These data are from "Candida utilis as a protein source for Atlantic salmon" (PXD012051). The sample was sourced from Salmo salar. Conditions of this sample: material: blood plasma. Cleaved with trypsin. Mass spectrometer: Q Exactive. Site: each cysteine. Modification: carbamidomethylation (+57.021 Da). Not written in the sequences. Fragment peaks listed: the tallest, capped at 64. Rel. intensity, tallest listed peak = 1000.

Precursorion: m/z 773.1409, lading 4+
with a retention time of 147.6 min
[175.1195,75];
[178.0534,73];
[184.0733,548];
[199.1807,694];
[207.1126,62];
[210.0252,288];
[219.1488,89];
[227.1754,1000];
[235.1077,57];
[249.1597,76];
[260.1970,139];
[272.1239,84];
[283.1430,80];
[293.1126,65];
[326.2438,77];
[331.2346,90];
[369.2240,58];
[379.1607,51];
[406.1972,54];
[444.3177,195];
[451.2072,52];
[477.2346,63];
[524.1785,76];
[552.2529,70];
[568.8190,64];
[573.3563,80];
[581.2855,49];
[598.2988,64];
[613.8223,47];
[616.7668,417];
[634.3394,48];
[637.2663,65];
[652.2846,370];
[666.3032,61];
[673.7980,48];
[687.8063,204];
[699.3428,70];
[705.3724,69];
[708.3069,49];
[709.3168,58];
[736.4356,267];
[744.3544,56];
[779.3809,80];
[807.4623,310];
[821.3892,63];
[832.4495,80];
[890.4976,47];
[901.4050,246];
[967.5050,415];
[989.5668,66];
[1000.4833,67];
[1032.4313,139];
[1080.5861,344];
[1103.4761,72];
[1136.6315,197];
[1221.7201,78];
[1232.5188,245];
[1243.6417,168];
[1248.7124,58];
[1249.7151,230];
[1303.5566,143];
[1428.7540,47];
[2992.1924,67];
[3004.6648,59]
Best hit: LLVPYSHITSDMAEAAFYLCAYELAIK
Estimated confidence: confident
Modifications: only the fixed ones
Elemental formula: C143H217N31O41S2
Mass error: +1.8 ppm
Taxon: Salmo salar
Observed mass: 3088.534 Da
Peaks accounted for: {"260.1970": "y2 +IK", "331.2346": "y3 +A", "444.3177": "y4 +L", "573.3563": "y5 +E", "807.4623": "y7 +AY", "1080.5861": "y9 +LC", "1243.6417": "y10 +Y", "227.1754": "b2 +LL", "326.2438": "b3 +V", "613.8223": "b11 2+", "779.3809": "b14 2+ +MAE", "199.1807": "a2", "207.1126": "int AY-CO", "235.1077": "int AY", "272.1239": "int AEA", "293.1126": "int YE", "406.1972": "int YEL", "477.2346": "int AYEL", "524.1785": "int CAYE", "598.2988": "int PYSHI", "699.3428": "int PYSHIT"}